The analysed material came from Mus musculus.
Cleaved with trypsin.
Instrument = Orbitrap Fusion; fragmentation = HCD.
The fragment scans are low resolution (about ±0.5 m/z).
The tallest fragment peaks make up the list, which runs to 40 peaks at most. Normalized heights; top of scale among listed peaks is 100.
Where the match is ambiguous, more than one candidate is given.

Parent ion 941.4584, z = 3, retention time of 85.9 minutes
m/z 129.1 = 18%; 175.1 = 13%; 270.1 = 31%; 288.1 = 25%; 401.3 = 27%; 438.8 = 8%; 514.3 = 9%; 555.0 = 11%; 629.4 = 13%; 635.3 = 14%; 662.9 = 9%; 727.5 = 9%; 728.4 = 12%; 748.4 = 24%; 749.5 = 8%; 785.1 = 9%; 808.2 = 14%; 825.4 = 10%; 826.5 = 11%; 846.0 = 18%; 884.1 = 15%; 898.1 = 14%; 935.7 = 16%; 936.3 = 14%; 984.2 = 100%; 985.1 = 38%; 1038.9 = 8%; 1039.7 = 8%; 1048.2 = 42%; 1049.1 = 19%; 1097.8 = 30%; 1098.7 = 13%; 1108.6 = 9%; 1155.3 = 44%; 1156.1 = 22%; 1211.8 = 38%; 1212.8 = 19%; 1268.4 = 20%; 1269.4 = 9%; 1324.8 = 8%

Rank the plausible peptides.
{"SSILLDVKPWDDETDMTKLEECVR": 0.99}

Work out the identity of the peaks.
m/z 175.1: y1 or b2
m/z 270.1: b3-H2O
m/z 288.1: b3
m/z 401.3: b4
m/z 438.8: y7(2+)
m/z 514.3: b5
m/z 555.0: y9(2+)
m/z 629.4: b6
m/z 635.3: y5
m/z 662.9: y11(2+)
m/z 727.5: y12(2+)
m/z 728.4: b7
m/z 748.4: y6
m/z 749.5: y6+i
m/z 785.1: y13(2+)
m/z 808.2: y20(3+)
m/z 846.0: y21(3+)
m/z 984.2: y16(2+)
m/z 1048.2: y17(2+)
m/z 1097.8: y18(2+)
m/z 1108.6: y9
m/z 1155.3: y19(2+)
m/z 1211.8: y20(2+)
m/z 1268.4: y21(2+)
m/z 1324.8: y22(2+) or b23(2+)

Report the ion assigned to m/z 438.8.
Assignment for m/z 438.8: y7(2+), i.e. the last 7 residues (KLEECVR), charge 2+.

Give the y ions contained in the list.
y5, y6, y7, y9, y11, y12, y13, y16, y17, y18, y19, y20 and y21.

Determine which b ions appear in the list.
b3, b4, b5, b6 and b7.